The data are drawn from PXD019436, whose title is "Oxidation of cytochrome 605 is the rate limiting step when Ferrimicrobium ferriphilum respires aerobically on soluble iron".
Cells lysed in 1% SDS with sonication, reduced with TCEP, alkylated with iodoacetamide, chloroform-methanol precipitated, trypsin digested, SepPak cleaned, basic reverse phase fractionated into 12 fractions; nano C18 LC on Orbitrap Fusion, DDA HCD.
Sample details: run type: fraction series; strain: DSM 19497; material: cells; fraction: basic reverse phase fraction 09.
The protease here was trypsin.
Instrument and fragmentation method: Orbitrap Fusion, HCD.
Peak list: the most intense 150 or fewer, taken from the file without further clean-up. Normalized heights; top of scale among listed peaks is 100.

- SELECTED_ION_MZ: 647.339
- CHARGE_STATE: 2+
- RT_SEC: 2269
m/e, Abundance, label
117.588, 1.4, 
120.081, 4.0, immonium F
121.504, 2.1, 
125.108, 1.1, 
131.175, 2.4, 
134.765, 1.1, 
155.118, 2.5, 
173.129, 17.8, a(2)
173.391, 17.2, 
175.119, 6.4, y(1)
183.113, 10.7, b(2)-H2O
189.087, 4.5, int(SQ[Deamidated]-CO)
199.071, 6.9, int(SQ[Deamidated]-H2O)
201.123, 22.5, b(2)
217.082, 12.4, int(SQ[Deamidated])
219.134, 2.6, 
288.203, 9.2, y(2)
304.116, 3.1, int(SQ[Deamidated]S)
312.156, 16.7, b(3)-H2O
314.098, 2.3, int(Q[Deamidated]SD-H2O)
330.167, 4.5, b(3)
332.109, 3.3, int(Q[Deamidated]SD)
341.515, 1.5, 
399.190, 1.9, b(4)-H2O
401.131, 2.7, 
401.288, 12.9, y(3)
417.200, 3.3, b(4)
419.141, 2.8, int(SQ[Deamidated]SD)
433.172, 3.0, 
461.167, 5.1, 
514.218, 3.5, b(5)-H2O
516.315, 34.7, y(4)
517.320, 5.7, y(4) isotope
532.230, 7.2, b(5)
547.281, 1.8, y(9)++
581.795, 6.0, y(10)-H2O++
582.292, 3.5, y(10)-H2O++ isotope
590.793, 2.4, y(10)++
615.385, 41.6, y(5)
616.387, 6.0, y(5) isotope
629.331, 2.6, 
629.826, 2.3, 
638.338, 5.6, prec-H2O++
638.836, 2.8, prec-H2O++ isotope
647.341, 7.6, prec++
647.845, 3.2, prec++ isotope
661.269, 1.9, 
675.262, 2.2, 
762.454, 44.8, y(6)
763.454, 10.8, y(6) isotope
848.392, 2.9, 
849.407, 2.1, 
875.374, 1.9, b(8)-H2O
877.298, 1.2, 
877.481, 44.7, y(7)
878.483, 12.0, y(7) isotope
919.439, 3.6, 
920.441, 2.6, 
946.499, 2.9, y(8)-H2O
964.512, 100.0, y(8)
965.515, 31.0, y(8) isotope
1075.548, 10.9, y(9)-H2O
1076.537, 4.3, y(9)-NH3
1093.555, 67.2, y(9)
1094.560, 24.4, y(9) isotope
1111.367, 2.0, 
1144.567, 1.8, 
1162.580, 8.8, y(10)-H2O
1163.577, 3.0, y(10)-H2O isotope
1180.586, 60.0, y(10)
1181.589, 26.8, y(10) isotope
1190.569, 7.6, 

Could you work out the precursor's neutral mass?
A neutral mass of 1292.663 Da follows from (m/z − 1.00728) × 2.

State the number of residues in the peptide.
11 residues.

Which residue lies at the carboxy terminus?
Arginine, symbol R.

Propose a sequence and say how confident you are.
LSQ[Deamidated]SDFVDIIR
Certainty: 0.99

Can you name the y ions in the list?
y1, y2, y3, y4, y5, y6, y7, y8, y9 and y10.

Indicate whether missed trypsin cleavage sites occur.
The peptide contains none.

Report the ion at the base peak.
The identity of the m/z 964.512 peak is y(8): the last 8 residues (SDFVDIIR), charge 1+.

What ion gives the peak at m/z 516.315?
At m/z 516.315 the ion is y(4), which denotes the last 4 residues (DIIR), charge 1+.